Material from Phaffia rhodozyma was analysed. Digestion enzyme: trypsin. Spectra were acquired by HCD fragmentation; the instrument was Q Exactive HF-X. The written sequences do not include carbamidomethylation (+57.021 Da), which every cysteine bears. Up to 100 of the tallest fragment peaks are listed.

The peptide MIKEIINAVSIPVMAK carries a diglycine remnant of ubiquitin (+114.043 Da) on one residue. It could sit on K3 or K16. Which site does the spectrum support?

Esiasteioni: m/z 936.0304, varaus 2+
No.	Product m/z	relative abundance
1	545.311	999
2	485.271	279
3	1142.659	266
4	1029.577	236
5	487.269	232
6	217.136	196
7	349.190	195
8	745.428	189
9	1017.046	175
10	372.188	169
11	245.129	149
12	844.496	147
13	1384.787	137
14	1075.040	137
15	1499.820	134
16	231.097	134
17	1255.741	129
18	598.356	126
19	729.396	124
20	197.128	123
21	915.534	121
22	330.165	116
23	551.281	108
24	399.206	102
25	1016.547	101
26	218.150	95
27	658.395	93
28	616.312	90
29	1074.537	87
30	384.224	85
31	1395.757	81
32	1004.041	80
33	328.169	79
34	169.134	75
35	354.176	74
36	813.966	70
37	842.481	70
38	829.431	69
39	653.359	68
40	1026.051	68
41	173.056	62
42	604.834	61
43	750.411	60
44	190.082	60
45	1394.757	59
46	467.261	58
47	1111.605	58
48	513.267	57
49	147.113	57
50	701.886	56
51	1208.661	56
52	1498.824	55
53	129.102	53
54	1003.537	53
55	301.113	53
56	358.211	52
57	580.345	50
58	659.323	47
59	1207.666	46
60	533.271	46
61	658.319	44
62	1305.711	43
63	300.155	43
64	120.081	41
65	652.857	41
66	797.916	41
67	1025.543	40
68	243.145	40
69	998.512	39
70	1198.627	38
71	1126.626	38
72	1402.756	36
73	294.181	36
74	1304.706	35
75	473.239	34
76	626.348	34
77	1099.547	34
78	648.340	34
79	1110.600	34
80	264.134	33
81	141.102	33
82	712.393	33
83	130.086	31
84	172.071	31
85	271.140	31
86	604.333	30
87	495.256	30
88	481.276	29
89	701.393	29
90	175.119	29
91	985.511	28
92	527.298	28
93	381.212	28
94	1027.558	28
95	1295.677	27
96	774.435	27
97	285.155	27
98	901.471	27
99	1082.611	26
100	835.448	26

It sits on K3: MIK(gg)EIINAVSIPVMAK. The modification must be on K3, not on K16, to fit b3 at 487.269, y5 at 545.311 and y11 at 1142.659.

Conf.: 0.99
Peaks accounted for:
| m/z | ion |
|---|---|
| 129.10 | y1-H2O |
| 130.09 | y1-NH3 |
| 147.11 | y1 |
| 169.13 | PV-CO internal |
| 197.13 | PV internal |
| 217.14 | a2 |
| 218.15 | y2 |
| 245.13 | b2 |
| 285.16 | NAV internal |
| 328.17 | PVM internal |
| 349.19 | y3 |
| 354.18 | K(gg)E-H2O internal |
| 372.19 | K(gg)E internal |
| 399.21 | PVMA internal |
| 467.26 | IK(gg)E-H2O internal |
| 485.27 | IK(gg)E internal |
| 487.27 | b3 |
| 545.31 | y5 |
| 598.36 | IK(gg)EI internal |
| 616.31 | b4 |
| 658.40 | y6 |
| 729.40 | b5 |
| 745.43 | y7 |
| 813.97 | y14(2+) |
| 842.48 | b6 |
| 844.50 | y8 |
| 915.53 | y9 |
| 1027.56 | b8 |
| 1029.58 | y10 |
| 1126.63 | b9 |
| 1142.66 | y11 |
| 1255.74 | y12 |
| 1384.79 | y13 |